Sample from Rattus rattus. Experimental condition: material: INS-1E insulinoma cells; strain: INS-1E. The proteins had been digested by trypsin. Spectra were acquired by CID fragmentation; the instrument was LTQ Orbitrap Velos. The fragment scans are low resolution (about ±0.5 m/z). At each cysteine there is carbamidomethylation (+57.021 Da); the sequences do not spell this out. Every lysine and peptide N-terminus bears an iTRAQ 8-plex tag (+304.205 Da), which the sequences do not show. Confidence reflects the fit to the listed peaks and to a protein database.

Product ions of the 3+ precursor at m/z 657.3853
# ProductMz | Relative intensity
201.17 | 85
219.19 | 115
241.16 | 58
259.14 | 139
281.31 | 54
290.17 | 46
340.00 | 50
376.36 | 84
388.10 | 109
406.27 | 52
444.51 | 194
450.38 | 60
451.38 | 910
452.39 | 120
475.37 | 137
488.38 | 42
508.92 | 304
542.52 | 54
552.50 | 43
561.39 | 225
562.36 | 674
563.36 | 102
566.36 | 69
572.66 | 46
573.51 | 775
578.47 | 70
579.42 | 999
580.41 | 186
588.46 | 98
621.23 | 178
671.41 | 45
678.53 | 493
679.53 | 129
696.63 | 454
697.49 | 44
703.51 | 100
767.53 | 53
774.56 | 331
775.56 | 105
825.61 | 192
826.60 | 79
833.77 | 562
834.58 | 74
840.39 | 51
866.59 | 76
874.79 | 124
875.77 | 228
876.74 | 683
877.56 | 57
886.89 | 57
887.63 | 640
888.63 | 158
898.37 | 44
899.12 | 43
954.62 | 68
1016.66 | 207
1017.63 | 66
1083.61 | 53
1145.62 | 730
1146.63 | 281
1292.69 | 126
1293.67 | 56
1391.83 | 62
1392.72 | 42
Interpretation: AVLDAIEEFVQK
Certainty: 99%
Mods: only the fixed ones
Molecular formula: C76[13C]14H148N20[15N]2O26
Error: -0.2 ppm
Intensity explained: 74%
Bond coverage: 11 of 11
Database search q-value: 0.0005
Neutral mass: 1969.134 Da
Order not fixed by the main ion series: none
Identified fragments:
290.17: y2²⁺
340.00: y3²⁺
376.36: b1
444.51: b6²⁺
451.38: y1
452.39: y1 isotope
475.37: b2
508.92: b7²⁺
542.52: y6²⁺
561.39: y2-H2O
562.36: y2-NH3
563.36: y2-NH3 isotope
573.51: b8²⁺
579.42: y2
580.41: y2 isotope
588.46: b3
678.53: y3
679.53: y3 isotope
696.63: b10²⁺
703.51: b4
774.56: b5
775.56: b5 isotope
825.61: y4
826.60: y4 isotope
887.63: b6
888.63: b6 isotope
954.62: y5
1016.66: b7
1017.63: b7 isotope
1083.61: y6
1145.62: b8
1146.63: b8 isotope
1292.69: b9
1293.67: b9 isotope
1391.83: b10
1392.72: b10 isotope